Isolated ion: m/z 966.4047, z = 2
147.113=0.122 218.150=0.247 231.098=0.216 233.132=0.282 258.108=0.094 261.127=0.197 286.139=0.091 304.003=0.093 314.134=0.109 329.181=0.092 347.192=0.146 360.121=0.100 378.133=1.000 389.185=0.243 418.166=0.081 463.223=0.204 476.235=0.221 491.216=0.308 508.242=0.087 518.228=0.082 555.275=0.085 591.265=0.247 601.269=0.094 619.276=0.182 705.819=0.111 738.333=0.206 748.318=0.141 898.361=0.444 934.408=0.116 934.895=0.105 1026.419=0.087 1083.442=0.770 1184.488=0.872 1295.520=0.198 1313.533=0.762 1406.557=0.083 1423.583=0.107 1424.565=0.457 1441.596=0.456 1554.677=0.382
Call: TEM(+15.99)IQETGQC(+57.02)FDEEAK - 99%
Chemical formula: C78H122N20O33S2 | Monoisotopic mass: 1930.7925 Da | Intensity explained: 93% | Organism: Bos taurus
Explained peaks: 147.11 -> y1; 218.15 -> y2; 231.10 -> b2; 233.13 -> int(M(+15.99)I-CO); 258.11 -> int(QE); 261.13 -> int(M(+15.99)I); 314.13 -> b3-CH4SO; 329.18 -> y3-H2O; 347.19 -> y3; 360.12 -> b3-H2O; 378.13 -> b3; 389.19 -> int(M(+15.99)IQ); 463.22 -> a4; 476.24 -> y4; 491.22 -> b4; 518.23 -> int(EM(+15.99)IQ); 555.28 -> b5-CH4SO; 591.27 -> y5; 601.27 -> b5-H2O; 619.28 -> b5; 738.33 -> y6; 748.32 -> b6; 898.36 -> y7; 934.41 -> parent-CH4SO^2+; 1026.42 -> y8; 1083.44 -> y9; 1184.49 -> y10; 1295.52 -> y11-H2O; 1313.53 -> y11; 1423.58 -> y12-H2O; 1424.57 -> y12-NH3; 1441.60 -> y12; 1554.68 -> y13

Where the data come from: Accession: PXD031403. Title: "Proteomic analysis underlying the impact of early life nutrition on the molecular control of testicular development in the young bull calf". Sample species: Bos taurus. Proteins were subjected to digestion with trypsin. Instrument: Q Exactive; fragmentation: HCD.